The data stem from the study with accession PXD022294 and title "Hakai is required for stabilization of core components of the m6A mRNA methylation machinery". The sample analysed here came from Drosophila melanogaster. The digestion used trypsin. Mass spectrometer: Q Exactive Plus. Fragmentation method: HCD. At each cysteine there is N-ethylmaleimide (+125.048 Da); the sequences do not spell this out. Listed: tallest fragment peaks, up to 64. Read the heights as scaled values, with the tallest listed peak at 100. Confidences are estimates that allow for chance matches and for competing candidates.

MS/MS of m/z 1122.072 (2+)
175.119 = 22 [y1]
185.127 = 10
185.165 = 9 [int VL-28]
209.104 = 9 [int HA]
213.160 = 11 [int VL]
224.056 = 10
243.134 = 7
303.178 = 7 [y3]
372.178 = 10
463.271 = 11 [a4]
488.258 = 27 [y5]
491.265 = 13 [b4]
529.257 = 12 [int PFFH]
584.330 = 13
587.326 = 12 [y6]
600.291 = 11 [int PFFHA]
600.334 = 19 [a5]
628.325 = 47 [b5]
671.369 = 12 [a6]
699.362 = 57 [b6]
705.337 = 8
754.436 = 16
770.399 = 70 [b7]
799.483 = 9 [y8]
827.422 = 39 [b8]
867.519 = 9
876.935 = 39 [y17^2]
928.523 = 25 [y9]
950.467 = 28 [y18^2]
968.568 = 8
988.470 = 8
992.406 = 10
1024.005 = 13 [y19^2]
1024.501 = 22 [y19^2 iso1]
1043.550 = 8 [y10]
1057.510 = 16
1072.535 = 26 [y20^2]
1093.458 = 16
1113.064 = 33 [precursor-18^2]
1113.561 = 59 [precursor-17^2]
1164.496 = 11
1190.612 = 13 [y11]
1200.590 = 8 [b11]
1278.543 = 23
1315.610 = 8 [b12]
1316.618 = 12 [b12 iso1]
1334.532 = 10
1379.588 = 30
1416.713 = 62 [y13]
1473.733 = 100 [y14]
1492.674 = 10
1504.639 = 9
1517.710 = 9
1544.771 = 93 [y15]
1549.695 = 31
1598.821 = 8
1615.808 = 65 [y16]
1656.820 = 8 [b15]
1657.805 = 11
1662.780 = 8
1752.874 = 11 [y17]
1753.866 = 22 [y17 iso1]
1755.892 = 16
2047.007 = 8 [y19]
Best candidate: VPFFHAAGPEFDEVLVGQGAR, 99%
Chemical formula: C104H151N27O29
Theoretical neutral mass: 2242.1171 Da
Share of listed intensity explained: 77%
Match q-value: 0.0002
Source protein: ATP-dependent zinc metalloprotease YME1L (YME1L, F3YDF1)
Protein positions: 363-383
Measured neutral mass: 2242.129 Da
Order taken from the database: P9-E10, V14-L15, G17-Q18, G19-A20